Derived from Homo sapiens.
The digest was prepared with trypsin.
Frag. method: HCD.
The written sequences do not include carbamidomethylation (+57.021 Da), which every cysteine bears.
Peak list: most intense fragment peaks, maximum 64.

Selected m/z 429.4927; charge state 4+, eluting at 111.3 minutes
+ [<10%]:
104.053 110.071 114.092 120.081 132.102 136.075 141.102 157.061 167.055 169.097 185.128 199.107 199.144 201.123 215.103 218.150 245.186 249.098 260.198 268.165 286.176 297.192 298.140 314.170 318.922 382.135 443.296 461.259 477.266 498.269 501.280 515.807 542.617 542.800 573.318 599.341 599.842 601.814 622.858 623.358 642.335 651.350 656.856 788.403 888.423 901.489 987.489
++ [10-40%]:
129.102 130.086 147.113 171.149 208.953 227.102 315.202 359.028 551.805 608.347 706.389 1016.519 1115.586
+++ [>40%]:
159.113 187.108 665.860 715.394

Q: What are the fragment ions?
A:
y_1 +K	147.113
y_2 +A	218.150
y_3 +P	315.202
y_4 +K	443.296
y_8++	501.280
y_9++ +T	551.805
y_10++ +L	608.347
y_11++ +D	665.860
y_12++ +V	715.394
y_12+++	477.266
b_2 +VS	187.108
b_3 +V	286.176
y_1-H2O	129.102
y_1-NH3	130.086
y_2-NH3	201.123
y_3-H2O	297.192
y_9-H2O++	542.800
y_10-H2O++	599.341
y_11-H2O++	656.856
y_12-H2O++	706.389
b_2-H2O	169.097
b_3-H2O	268.165
a_2	159.113
internal VV-CO	171.149
internal VV	199.144
internal VD	215.103
internal VVD	314.170
y_10-H2O++ iso1	599.842

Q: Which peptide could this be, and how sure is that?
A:
1. VSVVDLTCRLEKPAK	almost certain, 99%

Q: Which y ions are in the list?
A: y1, y2, y3, y4, y8, y9, y10, y11 and y12.

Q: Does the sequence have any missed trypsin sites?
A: Cleavage did not occur after R9; the total is 1.

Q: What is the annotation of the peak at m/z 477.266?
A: Ion: y_12+++. m/z: 477.266. Corresponds to the last 12 residues (VDLTCRLEKPAK), charge 3+.